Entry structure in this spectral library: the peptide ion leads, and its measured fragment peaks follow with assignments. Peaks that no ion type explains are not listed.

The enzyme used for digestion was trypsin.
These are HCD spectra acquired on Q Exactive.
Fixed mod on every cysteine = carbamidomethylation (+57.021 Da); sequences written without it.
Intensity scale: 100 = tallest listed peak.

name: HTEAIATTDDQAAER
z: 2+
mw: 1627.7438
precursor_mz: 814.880
productMz: [175.119,211.119,239.114,302.134,368.156,421.185,439.193,460.167,524.281,534.265,552.277,574.294,605.304,623.314,689.321,706.349,724.361,804.347,805.873,905.396,1006.443,1055.461,1077.479,1190.570,1261.602,1390.644,1491.683]
h: [19,5,56,7,7,6,25,9,12,6,30,21,4,15,12,5,5,7,100,14,29,5,61,21,22,40,21]
ion: ["y(1)","a(2)","b(2)","int. TEA","b(3)","b(4)-H2O","b(4)","int. TDDQ","a(5)","b(5)-H2O","b(5)","y(5)","b(6)-H2O","b(6)","y(6)","b(7)-H2O","b(7)","y(7)","p-H2O(2+)","y(8)","y(9)","b(10)","y(10)","y(11)","y(12)","y(13)","y(14)"]
Confidence in the match: 0.99

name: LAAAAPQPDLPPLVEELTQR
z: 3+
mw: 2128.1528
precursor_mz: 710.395
productMz: [157.134,175.119,183.150,185.092,185.128,211.145,213.087,213.160,214.118,226.118,256.165,285.155,326.171,327.202,370.246,398.241,404.227,438.197,517.311,542.802,551.281,568.300,591.330,623.352,646.353,775.395,835.433,874.468,930.504,948.514,987.554,1084.601,1181.651,1506.817]
h: [7,14,6,5,11,8,13,6,6,27,7,10,10,10,9,13,10,11,13,9,15,22,100,13,16,31,14,24,6,28,8,37,34,11]
ion: ["a(2)","y(1)","int. LP-CO","int. PD-CO","b(2)","int. LP","int. PD","int. LV","int. AAA","int. PQ","b(3)","int. AAAA","int. PDL","b(4)","a(5)","b(5)","y(3)","int. PQPD","y(4)","y(9)(2+)","int. PQPDL","int. PLVEE","y(10)(2+)","b(7)","y(5)","y(6)","b(9)","y(7)","b(10)-H2O","b(10)","y(8)","y(9)","y(10)","y(13)"]
Confidence in the match: 0.99